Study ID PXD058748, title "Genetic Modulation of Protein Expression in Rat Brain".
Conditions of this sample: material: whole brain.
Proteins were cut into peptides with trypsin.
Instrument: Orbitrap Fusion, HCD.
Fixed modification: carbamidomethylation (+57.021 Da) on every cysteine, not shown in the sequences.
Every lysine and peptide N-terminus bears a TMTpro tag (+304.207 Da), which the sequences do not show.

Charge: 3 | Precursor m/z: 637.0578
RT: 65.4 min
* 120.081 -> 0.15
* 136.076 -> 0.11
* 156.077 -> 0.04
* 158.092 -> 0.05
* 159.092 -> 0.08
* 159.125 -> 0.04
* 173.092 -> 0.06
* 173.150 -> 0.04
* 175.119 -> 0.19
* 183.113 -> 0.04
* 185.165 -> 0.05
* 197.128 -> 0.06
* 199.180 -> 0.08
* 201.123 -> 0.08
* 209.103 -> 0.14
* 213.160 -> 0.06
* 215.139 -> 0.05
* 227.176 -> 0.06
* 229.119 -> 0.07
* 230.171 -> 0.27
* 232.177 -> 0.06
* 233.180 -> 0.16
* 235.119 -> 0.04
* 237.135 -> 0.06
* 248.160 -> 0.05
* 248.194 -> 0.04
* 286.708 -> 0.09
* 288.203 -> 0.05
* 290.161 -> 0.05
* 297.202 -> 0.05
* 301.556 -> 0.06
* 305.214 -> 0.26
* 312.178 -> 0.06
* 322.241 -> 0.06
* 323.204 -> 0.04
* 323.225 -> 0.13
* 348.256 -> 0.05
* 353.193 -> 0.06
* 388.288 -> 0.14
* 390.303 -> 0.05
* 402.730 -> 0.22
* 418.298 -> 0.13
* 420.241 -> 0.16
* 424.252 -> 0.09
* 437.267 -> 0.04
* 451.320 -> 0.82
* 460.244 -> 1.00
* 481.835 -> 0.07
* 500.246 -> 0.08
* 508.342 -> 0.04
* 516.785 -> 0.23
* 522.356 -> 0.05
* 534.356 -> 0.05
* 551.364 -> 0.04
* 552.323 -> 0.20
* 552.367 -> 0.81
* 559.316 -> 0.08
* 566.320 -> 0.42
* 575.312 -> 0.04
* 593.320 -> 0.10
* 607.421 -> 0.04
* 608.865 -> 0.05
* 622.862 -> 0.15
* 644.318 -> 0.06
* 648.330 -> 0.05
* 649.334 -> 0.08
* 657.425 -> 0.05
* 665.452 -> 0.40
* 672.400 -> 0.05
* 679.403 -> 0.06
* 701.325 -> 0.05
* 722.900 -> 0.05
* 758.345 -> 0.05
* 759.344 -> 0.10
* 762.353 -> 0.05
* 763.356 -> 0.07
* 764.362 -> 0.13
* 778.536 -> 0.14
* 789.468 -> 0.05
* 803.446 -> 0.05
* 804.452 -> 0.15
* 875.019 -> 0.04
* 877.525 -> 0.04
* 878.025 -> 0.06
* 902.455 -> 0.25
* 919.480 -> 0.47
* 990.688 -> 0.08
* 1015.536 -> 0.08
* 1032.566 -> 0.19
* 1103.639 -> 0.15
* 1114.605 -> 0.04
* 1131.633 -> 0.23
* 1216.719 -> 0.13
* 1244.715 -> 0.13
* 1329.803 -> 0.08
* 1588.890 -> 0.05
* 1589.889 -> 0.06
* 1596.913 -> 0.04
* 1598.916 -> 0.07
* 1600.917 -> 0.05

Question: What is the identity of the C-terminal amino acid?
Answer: Lysine (K)

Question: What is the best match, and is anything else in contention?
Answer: DRLDDIVILTK
P(correct): 99%
Competing matches: none found

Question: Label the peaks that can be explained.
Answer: [(185.165, "int IV-CO"), (197.128, "int LT-H2O"), (199.180, "int IL-CO"), (201.123, "int LD-CO"), (213.160, "int IV"), (215.139, "int LT"), (227.176, "int IL"), (229.119, "int LD"), (305.214, "whole tag"), (402.730, "b4²⁺"), (420.241, "b1"), (451.320, "y1"), (460.244, "b5²⁺"), (500.246, "int RLDD"), (516.785, "b6²⁺"), (534.356, "y2-H2O"), (552.367, "y2"), (559.316, "b2-NH3"), (566.320, "b7²⁺"), (622.862, "b8²⁺"), (665.452, "y3"), (672.400, "b3-NH3"), (679.403, "b9²⁺"), (778.536, "y4"), (804.452, "b4"), (902.455, "b5-NH3"), (919.480, "b5"), (990.688, "y6"), (1015.536, "b6-NH3"), (1032.566, "b6"), (1103.639, "a7"), (1114.605, "b7-NH3"), (1131.633, "b7"), (1216.719, "a8"), (1244.715, "b8")]

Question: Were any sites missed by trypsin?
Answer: The chain stayed uncut after R2, which makes 1.